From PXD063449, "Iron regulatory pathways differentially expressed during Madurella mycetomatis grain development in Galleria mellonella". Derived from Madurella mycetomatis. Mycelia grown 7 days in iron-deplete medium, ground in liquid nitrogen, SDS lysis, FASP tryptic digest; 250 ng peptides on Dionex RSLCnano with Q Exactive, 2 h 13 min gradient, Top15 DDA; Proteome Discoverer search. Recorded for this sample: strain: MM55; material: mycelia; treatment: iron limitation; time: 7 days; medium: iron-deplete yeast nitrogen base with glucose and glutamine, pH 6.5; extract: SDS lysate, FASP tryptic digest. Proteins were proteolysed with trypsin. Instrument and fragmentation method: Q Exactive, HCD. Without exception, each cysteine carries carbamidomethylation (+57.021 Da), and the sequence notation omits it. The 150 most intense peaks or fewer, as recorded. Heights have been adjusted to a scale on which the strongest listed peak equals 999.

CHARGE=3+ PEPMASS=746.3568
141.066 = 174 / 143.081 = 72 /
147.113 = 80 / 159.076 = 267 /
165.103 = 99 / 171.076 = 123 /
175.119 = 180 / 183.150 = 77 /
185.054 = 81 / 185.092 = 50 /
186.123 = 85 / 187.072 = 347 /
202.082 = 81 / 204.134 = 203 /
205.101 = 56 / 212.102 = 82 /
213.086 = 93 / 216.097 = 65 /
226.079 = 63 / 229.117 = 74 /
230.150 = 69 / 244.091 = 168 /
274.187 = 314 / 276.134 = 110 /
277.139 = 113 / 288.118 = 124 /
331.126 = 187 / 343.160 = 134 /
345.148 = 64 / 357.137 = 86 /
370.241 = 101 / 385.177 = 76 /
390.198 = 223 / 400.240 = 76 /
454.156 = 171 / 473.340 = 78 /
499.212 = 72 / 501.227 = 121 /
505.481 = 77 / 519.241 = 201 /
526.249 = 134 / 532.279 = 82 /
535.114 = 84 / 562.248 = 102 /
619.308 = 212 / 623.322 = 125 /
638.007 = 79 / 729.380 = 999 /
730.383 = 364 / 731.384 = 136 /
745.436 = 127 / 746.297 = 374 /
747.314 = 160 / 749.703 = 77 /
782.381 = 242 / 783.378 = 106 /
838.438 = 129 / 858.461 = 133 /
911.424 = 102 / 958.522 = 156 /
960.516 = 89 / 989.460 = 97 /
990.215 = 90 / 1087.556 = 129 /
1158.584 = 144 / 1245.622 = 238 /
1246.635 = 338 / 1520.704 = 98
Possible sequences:
1. GETSNEVFQSAETKPLEGEGK: 0.99
Elemental formula: C94H149N25O38; Matched intensity: 50%; Bonds covered: 11 of 20; From protein: ATP synthase subunit gamma (MMYC01_200549, A0A175WGP4); Location: 73-93; Species: Madurella mycetomatis; Specificity: one end was not made by the enzyme
Peak identities:
mz,ion
729.380,y(7)
730.383,y(7) M+1
187.072,b(2)
1246.635,y(12) M+1
159.076,a(2)
1245.622,y(12)
390.198,y(4)
204.134,y(2)
519.241,y(5)
331.126,SNE internal
244.091,GEG internal
958.522,y(9)
1158.584,y(11)
731.384,y(7) M+2
343.160,NEV internal
526.249,PLEGE internal
1087.556,y(10)
623.322,y(12) 2+
288.118,b(3)
501.227,y(5)-H2O
357.137,b(4)-H2O
186.123,y(2)-H2O
147.113,y(1)